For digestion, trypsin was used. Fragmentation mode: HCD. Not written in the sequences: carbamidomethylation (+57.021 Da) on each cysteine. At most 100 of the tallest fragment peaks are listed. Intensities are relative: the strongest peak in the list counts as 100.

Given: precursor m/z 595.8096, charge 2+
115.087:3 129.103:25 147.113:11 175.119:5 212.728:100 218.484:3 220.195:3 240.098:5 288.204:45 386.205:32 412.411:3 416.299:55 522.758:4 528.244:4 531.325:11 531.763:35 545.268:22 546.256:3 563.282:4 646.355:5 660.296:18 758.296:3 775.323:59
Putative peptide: RSVSDN(deam)DIRK
Match confidence: 90%
Modified residues: deamidation on N6 | Intensity explained: 47% | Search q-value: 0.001 | Residues the ladder does not order: R1-D5, I8-R9
Identified fragments:
| m/z | ion |
|---|---|
| 775.32 | b(7) |
| 416.30 | y(3) |
| 129.10 | y(1)-H2O |
| 545.27 | b(5) |
| 660.30 | b(6) |
| 531.33 | y(4) |
| 147.11 | y(1) |
| 646.36 | y(5) |
| 522.76 | b(9)²⁺ |
| 528.24 | b(5)-NH3 |
| 758.30 | b(7)-NH3 |